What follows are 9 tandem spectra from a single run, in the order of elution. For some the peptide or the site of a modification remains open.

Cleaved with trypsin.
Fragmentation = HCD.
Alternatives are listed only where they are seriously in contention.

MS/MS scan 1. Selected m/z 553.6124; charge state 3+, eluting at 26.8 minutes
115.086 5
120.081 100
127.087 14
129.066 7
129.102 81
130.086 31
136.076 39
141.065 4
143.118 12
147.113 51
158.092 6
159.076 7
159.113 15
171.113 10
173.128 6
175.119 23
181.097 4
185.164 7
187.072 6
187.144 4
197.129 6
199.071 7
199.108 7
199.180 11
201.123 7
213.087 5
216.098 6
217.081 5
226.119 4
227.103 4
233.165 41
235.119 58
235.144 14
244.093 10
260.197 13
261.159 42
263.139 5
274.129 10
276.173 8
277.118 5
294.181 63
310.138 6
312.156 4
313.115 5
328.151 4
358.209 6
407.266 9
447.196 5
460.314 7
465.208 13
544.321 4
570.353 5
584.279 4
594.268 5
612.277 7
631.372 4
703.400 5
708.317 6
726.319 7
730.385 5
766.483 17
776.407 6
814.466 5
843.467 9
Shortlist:
#1 HPTEFNAGTNESILK picked at isotope +1	99%
Matched intensity: 44%
Precursor neutral mass: 1657.815 Da (M+1 peak)
Ion assignments: 147.11 y1; 260.20 y2; 187.14 y3++; 460.31 y4; 703.40 y6; 235.12 b2; 465.21 b4; 612.28 b5; 726.32 b6; 129.10 y1-H2O; 130.09 y1-NH3; 447.20 b4-H2O; 594.27 b5-H2O; 584.28 a5; 310.14 PTE-H2O internal; 328.15 PTE internal; 120.08 imm. F

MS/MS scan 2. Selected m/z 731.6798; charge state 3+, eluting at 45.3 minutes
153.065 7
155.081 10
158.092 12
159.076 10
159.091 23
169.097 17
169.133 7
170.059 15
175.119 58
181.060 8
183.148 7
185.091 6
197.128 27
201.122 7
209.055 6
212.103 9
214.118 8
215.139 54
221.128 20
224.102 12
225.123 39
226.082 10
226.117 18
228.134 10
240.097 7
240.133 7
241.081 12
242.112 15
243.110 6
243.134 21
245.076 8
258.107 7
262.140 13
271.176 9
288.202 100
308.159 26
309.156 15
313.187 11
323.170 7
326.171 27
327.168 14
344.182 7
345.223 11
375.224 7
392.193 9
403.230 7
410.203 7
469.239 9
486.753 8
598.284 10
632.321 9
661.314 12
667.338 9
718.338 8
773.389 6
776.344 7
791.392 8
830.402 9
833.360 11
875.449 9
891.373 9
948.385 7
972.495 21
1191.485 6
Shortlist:
#1 (cam)-IPAGTTSYLVNQDDEEDLR	15%
#2 (cam)-LPAGTTSYLVNQDDEEDLR	15%
I/L variants: identical fragment masses.
Precursor neutral mass: 2192.018 Da
Ion assignments (first sequence): 175.12 y1; 288.20 y2; 403.23 y3; 661.31 y5; 776.34 y6; 891.37 y7; 158.09 y1-NH3; 271.18 y2-NH3; 667.34 b7-H2O; 830.40 b8-H2O; 226.12 PAG internal; 327.17 PAGT internal

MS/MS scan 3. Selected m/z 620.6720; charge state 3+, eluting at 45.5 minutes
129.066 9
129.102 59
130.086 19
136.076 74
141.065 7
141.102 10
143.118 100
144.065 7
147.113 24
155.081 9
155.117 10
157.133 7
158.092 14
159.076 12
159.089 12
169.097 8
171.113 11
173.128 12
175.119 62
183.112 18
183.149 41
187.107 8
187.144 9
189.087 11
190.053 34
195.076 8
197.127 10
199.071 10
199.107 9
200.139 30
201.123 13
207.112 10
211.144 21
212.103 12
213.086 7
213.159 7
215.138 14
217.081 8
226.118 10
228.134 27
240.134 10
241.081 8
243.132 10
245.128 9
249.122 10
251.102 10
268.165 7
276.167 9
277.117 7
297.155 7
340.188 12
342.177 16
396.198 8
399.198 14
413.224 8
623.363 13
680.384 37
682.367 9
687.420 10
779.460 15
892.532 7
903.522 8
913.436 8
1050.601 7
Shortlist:
#1 (cam)-IGNPLEEGTLVGPLHTR	85%
Precursor error: +2.2 ppm
Matched intensity: 38%
Precursor neutral mass: 1858.994 Da
Ion assignments: 175.12 y1; 276.17 y2; 413.22 y3; 207.11 y3++; 623.36 y5; 680.38 y6; 779.46 y7; 892.53 y8; 1050.60 y10; 171.11 b1; 228.13 b2; 342.18 b3; 158.09 y1-NH3; 396.20 y3-NH3; 143.12 a1; 200.14 a2; 268.17 GPL internal; 340.19 PLE internal

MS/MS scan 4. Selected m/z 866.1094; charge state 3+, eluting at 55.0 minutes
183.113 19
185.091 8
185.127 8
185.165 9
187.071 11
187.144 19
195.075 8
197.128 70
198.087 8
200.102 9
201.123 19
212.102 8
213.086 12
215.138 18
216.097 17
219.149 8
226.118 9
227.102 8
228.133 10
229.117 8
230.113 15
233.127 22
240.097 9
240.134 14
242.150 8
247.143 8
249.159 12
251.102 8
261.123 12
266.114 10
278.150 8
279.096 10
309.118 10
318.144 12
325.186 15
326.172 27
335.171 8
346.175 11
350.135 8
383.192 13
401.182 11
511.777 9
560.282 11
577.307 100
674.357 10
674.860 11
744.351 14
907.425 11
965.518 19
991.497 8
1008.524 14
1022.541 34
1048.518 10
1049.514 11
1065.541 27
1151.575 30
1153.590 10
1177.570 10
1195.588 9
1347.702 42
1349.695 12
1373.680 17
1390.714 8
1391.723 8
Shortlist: no confident match
Precursor neutral mass: 2595.306 Da

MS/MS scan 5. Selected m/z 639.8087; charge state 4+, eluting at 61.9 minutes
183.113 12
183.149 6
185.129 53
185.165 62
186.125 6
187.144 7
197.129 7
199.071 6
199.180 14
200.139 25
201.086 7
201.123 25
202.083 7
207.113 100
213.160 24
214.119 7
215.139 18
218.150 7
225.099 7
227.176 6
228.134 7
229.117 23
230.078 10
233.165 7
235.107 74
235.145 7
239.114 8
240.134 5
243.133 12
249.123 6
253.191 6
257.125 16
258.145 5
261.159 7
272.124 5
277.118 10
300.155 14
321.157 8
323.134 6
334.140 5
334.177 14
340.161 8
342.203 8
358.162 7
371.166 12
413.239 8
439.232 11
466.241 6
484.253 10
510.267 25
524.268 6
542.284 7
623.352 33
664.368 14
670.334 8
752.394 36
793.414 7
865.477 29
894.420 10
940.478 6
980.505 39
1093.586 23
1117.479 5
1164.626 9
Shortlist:
#1 AYVIVNDSC(cam)YHQLVSHWLNTH	90%
Precursor error: +1.6 ppm
Matched intensity: 26%
Precursor neutral mass: 2555.206 Da
Ion assignments: 257.13 y2; 371.17 y3; 484.25 y4; 670.33 y5; 894.42 y7; 235.11 b2; 334.18 b3; 239.11 y2-H2O; 466.24 y4-H2O; 207.11 a2

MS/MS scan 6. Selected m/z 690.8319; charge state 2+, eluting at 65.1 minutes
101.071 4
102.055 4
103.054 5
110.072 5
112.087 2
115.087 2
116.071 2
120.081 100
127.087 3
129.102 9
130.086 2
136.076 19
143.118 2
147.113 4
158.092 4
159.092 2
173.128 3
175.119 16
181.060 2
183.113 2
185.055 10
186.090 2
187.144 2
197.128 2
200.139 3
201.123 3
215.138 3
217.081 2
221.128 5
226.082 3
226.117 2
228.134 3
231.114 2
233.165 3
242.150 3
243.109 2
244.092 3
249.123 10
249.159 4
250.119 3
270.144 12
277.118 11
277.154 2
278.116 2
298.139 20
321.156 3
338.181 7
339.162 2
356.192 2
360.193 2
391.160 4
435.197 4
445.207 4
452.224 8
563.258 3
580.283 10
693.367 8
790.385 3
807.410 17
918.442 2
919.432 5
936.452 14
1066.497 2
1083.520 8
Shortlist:
#1 SD(-h2o)LFENLQNYR	65%
#2 S(-h2o)DLFENLQNYR	25%
The doubt is over which residue is modified.
Precursor neutral mass: 1379.649 Da
Ion assignments (first sequence): 175.12 y1; 338.18 y2; 452.22 y3; 580.28 y4; 693.37 y5; 807.41 y6; 936.45 y7; 1083.52 y8; 185.06 b2; 298.14 b3; 445.21 b4; 158.09 y1-NH3; 321.16 y2-NH3; 435.20 y3-NH3; 563.26 y4-NH3; 790.39 y6-NH3; 918.44 y7-H2O; 919.43 y7-NH3; 1066.50 y8-NH3; 270.14 a3; 200.14 NL-CO internal; 226.08 EN-H2O internal; 228.13 NL internal; 242.15 LQ internal; 243.11 QN internal; 244.09 EN internal; 249.12 FE-CO internal; 277.12 FE internal; 356.19 NLQ internal; 391.16 FEN internal; 101.07 imm. Q; 102.06 imm. E; 112.09 imm. R-NH3; 120.08 imm. F; 136.08 imm. Y

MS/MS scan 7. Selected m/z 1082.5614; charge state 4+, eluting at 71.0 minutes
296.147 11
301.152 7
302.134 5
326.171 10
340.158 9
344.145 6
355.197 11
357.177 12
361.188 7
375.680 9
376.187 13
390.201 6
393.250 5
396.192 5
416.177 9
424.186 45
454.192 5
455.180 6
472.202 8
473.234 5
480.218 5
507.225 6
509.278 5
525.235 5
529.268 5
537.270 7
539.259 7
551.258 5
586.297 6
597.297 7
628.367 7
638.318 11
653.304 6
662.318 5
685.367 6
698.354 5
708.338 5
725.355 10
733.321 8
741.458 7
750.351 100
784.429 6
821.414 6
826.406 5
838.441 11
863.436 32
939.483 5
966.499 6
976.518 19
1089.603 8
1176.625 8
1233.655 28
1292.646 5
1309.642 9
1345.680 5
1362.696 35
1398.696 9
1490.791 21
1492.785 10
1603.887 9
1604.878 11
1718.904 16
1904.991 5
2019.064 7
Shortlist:
#1 FFEITPEKNQQLQDLDIFVNSVDIKEGSLLLPNYNSR picked at isotope +3	95%
Matched intensity: 68%
Precursor neutral mass: 4326.216 Da (M+3 peak)
Ion assignments: 539.26 y4; 653.30 y5; 750.35 y6; 375.68 y6++; 863.44 y7; 976.52 y8; 1089.60 y9; 1176.63 y10; 1233.66 y11; 1490.79 y13; 1603.89 y14; 1718.90 y15; 1904.99 y17; 2019.06 y18; 424.19 b3; 537.27 b4; 638.32 b5; 733.32 y6-NH3; 1345.68 y12-NH3; 396.19 a3; 509.28 a4; 301.15 VNS internal; 302.13 SVD internal; 344.15 DLD internal; 355.20 PEK internal; 357.18 LQD internal; 361.19 FVN internal; 376.19 DIF internal; 390.20 FEI internal; 416.18 NSVD internal; 472.20 QDLD internal; 597.30 PEKNQ internal; 725.36 PEKNQQ internal; 1604.88 y14 iso1

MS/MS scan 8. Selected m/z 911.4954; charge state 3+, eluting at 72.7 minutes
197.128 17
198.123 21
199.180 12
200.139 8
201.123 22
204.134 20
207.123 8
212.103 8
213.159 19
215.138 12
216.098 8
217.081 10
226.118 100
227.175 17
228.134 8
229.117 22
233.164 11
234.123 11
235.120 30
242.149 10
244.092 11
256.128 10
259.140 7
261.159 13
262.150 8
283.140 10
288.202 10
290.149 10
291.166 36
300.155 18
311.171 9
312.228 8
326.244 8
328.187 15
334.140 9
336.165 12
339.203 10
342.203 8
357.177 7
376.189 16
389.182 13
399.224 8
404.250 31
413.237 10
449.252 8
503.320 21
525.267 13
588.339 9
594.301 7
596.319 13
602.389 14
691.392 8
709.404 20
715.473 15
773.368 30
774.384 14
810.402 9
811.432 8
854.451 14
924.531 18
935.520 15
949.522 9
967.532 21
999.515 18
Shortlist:
#1 SK(carb)PHTLFLPQYTDADFILVVLSGK	30%
Precursor neutral mass: 2731.464 Da
Ion assignments: 204.13 y2; 291.17 y3; 404.25 y4; 503.32 y5; 602.39 y6; 715.47 y7; 259.14 b2; 594.30 b5; 854.45 b7; 967.53 b8; 949.52 b8-H2O; 312.23 LVV internal; 326.24 ILV internal; 334.14 ADF internal; 336.17 PHT internal; 339.20 LPQ internal; 376.19 DFI internal; 389.18 PQY internal; 449.25 PHTL internal; 596.32 PHTLF internal; 709.40 PHTLFL internal

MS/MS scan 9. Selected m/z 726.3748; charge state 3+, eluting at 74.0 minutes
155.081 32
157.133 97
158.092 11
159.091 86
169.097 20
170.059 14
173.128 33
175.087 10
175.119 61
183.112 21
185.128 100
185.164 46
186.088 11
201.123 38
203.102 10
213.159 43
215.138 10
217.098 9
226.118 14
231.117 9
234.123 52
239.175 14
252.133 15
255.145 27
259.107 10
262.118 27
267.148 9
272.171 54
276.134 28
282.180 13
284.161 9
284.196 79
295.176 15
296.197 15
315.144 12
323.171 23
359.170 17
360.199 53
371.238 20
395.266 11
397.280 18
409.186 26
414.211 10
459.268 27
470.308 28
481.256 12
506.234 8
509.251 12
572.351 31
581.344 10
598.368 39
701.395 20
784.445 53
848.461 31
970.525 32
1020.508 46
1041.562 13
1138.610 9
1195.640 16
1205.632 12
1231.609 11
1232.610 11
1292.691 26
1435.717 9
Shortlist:
#1 NFFQFTVPGPAWWQVVPR picked at isotope +1	95%
Matched intensity: 40%
Precursor neutral mass: 2176.103 Da (M+1 peak)
Ion assignments: 175.12 y1; 272.17 y2; 371.24 y3; 470.31 y4; 598.37 y5; 784.45 y6; 970.53 y7; 1041.56 y8; 1138.61 y9; 1195.64 y10; 1292.69 y11; 262.12 b2; 409.19 b3; 158.09 y1-NH3; 255.15 y2-NH3; 581.34 y5-NH3; 234.12 a2; 226.12 GPA internal; 252.13 PGP internal; 296.20 VVP internal; 323.17 PGPA internal; 414.21 WQV internal; 509.25 PGPAW internal; 159.09 imm. W